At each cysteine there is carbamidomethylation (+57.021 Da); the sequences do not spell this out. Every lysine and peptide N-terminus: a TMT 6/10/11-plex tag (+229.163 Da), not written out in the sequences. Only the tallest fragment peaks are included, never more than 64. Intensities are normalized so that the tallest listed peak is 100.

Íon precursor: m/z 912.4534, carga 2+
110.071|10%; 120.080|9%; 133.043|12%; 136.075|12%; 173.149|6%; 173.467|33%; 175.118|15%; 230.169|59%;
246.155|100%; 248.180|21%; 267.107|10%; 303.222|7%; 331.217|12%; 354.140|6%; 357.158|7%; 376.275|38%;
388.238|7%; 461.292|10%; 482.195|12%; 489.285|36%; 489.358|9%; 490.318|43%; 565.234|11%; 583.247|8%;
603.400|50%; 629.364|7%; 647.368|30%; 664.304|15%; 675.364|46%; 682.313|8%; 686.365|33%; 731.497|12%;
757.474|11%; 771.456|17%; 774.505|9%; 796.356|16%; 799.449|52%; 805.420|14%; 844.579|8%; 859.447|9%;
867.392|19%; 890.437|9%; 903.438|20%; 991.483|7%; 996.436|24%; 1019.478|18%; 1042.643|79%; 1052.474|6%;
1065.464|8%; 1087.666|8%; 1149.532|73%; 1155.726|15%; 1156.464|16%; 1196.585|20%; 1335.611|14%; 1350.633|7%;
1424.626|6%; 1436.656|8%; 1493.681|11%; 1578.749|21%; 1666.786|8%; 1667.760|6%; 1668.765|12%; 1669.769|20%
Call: TGTWPSCPSFIDAR
Probability correct: 90%
Modifications: only the fixed ones; Precursor error: +2.6 ppm; Bonds covered: 10 of 13; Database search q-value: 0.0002; Protein's organism: Chaetomium thermophilum; Observed mass: 1822.892 Da
Labelled peaks:
110.071|10% ?; 120.080|9% F immonium; 133.043|12% C(cam) immonium; 136.075|12% ?; 173.149|6% ?; 173.467|33% ?; 175.118|15% y1; 230.169|59% whole tag;
246.155|100% y2; 248.180|21% ?; 267.107|10% ?; 303.222|7% a1; 331.217|12% b1; 354.140|6% ?; 357.158|7% ?; 376.275|38% ?;
388.238|7% b2; 461.292|10% a3; 482.195|12% ?; 489.285|36% b3; 489.358|9% ?; 490.318|43% ?; 565.234|11% ?; 583.247|8% ?;
603.400|50% ?; 629.364|7% ?; 647.368|30% a4; 664.304|15% ?; 675.364|46% b4; 682.313|8% ?; 686.365|33% ?; 731.497|12% ?;
757.474|11% ?; 771.456|17% ?; 774.505|9% ?; 796.356|16% ?; 799.449|52% ?; 805.420|14% y7; 844.579|8% ?; 859.447|9% b6;
867.392|19% ?; 890.437|9% ?; 903.438|20% parent-H2O++; 991.483|7% a7; 996.436|24% ?; 1019.478|18% b7; 1042.643|79% ?; 1052.474|6% y9;
1065.464|8% ?; 1087.666|8% ?; 1149.532|73% y10; 1155.726|15% ?; 1156.464|16% ?; 1196.585|20% ?; 1335.611|14% y11; 1350.633|7% b10;
1424.626|6% ?; 1436.656|8% y12; 1493.681|11% y13; 1578.749|21% b12; 1666.786|8% ?; 1667.760|6% ?; 1668.765|12% ?; 1669.769|20% ?

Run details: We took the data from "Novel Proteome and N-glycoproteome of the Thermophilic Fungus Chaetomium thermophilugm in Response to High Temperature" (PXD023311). Sample from Thermochaetoides thermophila. The sample: strain: CGMCC 3.17990; material: mycelium; medium: CCM medium; time: 3 days growth; temperature: 30, 50 and 55 °C mixed in one TMT set; fraction: 14. Enzymatic digestion was performed using trypsin. Fragment spectra were generated by HCD and measured on Q Exactive Plus.